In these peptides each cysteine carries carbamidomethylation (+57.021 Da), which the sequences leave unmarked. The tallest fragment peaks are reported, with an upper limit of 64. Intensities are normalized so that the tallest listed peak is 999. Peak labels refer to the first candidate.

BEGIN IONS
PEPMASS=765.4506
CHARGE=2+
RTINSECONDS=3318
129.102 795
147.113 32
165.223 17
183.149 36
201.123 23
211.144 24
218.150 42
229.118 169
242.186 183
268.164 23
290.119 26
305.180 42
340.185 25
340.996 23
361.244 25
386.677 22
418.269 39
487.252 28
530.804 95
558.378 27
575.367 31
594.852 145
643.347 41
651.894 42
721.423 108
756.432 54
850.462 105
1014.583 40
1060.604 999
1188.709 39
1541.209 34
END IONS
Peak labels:
m/z 147.113: y1 +K
m/z 218.150: y2 +A
m/z 305.180: y3 +S
m/z 418.269: y4 +L
m/z 721.423: y7 +FGV
m/z 850.462: y8 +E
m/z 1060.604: y10 +PI
m/z 530.804: y10^2
m/z 1188.709: y11 +K
m/z 594.852: y11^2
m/z 229.118: b2 +ID
m/z 129.102: y1-H2O
m/z 201.123: a2
m/z 183.149: internal-PI-CO
m/z 211.144: internal-PI
m/z 242.186: internal-IK
m/z 340.185: internal-PIE
m/z 487.252: internal-PIEF
m/z 643.347: internal-PIEFGV
Candidate sequences:
1. IDIKPIEFGVLSAK, 99%
Error: +0.1 ppm
Share of listed intensity explained: 89%
Backbone bonds with an ion: 9 of 13
Organism: Homo sapiens
Stretches of unproven order: I1-D2, P5-I6, F8-V10

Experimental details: organism=Homo sapiens. Fragmentation used: HCD.